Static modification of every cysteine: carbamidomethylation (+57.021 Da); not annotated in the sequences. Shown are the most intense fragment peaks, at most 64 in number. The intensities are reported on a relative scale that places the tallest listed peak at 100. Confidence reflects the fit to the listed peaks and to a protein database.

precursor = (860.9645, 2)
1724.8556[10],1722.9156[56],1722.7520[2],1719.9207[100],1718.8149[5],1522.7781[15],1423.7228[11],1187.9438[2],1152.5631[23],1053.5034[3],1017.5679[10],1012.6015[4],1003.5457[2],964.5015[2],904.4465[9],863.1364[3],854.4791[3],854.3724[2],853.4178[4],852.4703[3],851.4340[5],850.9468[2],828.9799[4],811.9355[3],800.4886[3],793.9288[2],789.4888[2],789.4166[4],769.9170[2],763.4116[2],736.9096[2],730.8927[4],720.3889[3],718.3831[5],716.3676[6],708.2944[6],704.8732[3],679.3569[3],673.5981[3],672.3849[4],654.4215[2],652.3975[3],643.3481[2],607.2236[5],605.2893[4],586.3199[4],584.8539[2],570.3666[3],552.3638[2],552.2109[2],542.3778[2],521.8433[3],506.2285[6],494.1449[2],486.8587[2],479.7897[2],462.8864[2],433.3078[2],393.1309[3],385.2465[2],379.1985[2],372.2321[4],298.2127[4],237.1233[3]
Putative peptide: VVVGK(+86.04)TFDAIVM(+15.99)DPK
Conf.: high
Competing matches: none found
Modified residues: hydroxyisobutyrylation on K5 and oxidation on M12
Molecular formula: C78H129N17O24S
Theoretical neutral mass: 1719.9117 Da
Error: +1.6 ppm
Share of listed intensity explained: 20%
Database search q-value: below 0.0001
Protein match: Protein disulfide-isomerase A4 (Pdia4, P08003)
Organism: Mus musculus
Residues the ladder does not order: G4-K5, T6-F7, I10-V11, M12-K15
What each peak is:
y10: 1152.56
y13: 1522.78
y12: 1423.72
y8: 904.45
y4: 506.23
y6: 718.38
y7: 789.42
b3: 298.21
b6-18: 652.40
b9: 1003.55

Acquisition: Sample organism: Mus musculus. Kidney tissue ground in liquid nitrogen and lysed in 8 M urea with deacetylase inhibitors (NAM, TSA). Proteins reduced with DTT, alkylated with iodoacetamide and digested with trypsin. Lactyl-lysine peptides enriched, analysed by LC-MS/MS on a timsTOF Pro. Sample details: material: kidney. For digestion, trypsin was used. Instrument | timsTOF Pro. The peak lists were processed by MaxQuant, which moves fragments of known charge to their 1+ m/z.